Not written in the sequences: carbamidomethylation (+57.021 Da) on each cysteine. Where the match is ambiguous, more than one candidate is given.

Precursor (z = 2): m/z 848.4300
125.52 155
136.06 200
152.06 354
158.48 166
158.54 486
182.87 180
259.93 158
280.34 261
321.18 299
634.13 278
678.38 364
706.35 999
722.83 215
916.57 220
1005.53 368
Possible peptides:
  LMGGGAGFAQQPLFSSK (uncertain, 60%)
Assignments:
125.52 155 ?
136.06 200 ?
152.06 354 ?
158.48 166 ?
158.54 486 ?
182.87 180 ?
259.93 158 ?
280.34 261 ?
321.18 299 y3
634.13 278 ?
678.38 364 y6
706.35 999 ?
722.83 215 ?
916.57 220 ?
1005.53 368 y9

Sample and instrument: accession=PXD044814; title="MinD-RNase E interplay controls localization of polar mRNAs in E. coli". Origin (species): Escherichia coli. Recorded for this sample: strain: chi1488 (minicell-producing); material: minicells (cell poles); extract: anti-GFP pull-down of MS2-GFP-bound RNA, on-bead tryptic digest. Peptides were produced with trypsin as the protease. Measurements were performed with Q Exactive Plus as the instrument. The software merged each recognised isotope cluster into one peak at charge 1.